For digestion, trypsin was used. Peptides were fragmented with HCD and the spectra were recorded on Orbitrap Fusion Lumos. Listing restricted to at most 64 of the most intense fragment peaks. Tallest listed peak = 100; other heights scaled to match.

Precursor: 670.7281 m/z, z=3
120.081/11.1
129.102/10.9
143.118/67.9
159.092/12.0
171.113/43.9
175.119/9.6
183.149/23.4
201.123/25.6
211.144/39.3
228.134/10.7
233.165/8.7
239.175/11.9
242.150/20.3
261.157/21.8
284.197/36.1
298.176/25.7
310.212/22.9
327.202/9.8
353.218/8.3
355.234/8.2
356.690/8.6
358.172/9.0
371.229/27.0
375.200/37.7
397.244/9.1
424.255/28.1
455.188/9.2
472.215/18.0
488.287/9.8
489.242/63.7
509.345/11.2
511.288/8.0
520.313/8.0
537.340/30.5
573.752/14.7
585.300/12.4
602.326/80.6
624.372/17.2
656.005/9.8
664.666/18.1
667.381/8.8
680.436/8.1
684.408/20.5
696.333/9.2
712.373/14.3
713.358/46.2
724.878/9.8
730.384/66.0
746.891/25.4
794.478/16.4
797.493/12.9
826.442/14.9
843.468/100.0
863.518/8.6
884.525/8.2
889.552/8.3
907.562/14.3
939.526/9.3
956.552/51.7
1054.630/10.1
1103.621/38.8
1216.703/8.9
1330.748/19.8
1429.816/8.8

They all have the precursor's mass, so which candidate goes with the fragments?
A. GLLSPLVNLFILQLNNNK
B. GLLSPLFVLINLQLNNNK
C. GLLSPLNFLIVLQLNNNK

A, i.e. GLLSPLVNLFILQLNNNK. b and y ions matched to peaks: 18 for A, 10 for B and 10 for C.

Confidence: firm, 99%
Peak assignments: [(843.468, "y7"), (602.326, "y5"), (143.118, "a2"), (730.384, "y6"), (489.242, "y4"), (956.552, "y8"), (713.358, "y6-NH3"), (171.113, "b2"), (211.144, "int(PL)"), (1103.621, "y9"), (375.200, "y3"), (284.197, "b3"), (537.340, "int(PLVNL)"), (424.255, "int(PLVN)"), (371.229, "b4"), (298.176, "int(LSP)"), (201.123, "int(LS)"), (183.149, "int(PL-CO)"), (310.212, "int(PLV)"), (261.157, "y2"), (684.408, "int(PLVNLF)"), (242.150, "int(LQ)"), (1330.748, "y11"), (472.215, "y4-NH3"), (794.478, "b8"), (826.442, "y7-NH3"), (907.562, "b9"), (585.300, "y5-NH3"), (120.081, "Imm-F"), (129.102, "y1-H2O"), (228.134, "int(NL)"), (1054.630, "b10"), (327.202, "int(LVN)"), (488.287, "int(NLFI)"), (939.526, "y8-NH3"), (397.244, "int(SPLV)"), (358.172, "y3-NH3"), (1216.703, "y10"), (1429.816, "y12"), (889.552, "b9-H2O"), (353.218, "b4-H2O"), (355.234, "int(ILQ)"), (680.436, "b7")]